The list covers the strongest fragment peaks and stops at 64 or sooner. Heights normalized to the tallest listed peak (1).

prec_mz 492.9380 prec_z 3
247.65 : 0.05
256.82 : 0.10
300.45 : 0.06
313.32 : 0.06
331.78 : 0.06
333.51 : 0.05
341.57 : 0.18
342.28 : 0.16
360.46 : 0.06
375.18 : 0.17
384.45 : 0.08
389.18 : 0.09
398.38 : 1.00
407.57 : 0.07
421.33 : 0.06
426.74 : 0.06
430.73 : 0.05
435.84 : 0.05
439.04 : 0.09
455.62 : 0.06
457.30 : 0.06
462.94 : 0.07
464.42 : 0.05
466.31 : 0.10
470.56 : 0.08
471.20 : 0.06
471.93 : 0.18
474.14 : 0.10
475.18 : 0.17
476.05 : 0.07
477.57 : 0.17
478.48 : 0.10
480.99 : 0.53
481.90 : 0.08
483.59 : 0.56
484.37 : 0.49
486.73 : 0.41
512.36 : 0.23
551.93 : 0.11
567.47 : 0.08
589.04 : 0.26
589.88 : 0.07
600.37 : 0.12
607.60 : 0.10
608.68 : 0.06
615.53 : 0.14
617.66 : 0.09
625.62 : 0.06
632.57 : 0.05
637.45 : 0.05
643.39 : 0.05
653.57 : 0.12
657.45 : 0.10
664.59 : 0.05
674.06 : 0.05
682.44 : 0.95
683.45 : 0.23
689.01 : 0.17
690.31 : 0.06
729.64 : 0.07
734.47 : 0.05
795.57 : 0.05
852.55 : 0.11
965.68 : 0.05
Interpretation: [Carbamidomethyl]-RQPQDIGIHSIR
How sure: 85%
Other candidates: none
Modified residues: carbamidomethylation on the N-terminus
Elemental formula: C62H105N23O19
Monoisotopic mass: 1475.7957 Da
Explained intensity: 40%
Bonds covered: 6 of 11
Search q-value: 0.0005
Source protein: 4-hydroxy-tetrahydrodipicolinate reductase (dapB, A6QGU7)
Fragment assignments: 375.18 is y3 | 512.36 is y4 | 256.82 is y4 2+ | 313.32 is y5 2+ | 632.57 is y11 2+ | 342.28 is b2 | 567.47 is b4 | 852.55 is b7 | 426.74 is b7 2+ | 965.68 is b8 | 483.59 is b8 2+ | 551.93 is b9 2+ | 421.33 is b3-H2O | 398.38 is y7 2+ or b6 2+ | 682.44 is y6 or b5

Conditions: Sample origin: Staphylococcus aureus subsp. aureus str. Newman. The sample: strain: Newman; material: cells; medium: chemically defined medium without methionine; treatment: methionine addition after methionine deprivation; dose: 10 mM methionine; time: 60 min after methionine addition; method: Orbitrap Elite, label-free. Cleavage enzyme: trypsin. Ions fragmented via CID. Expect fragment mass errors of up to 0.5 m/z.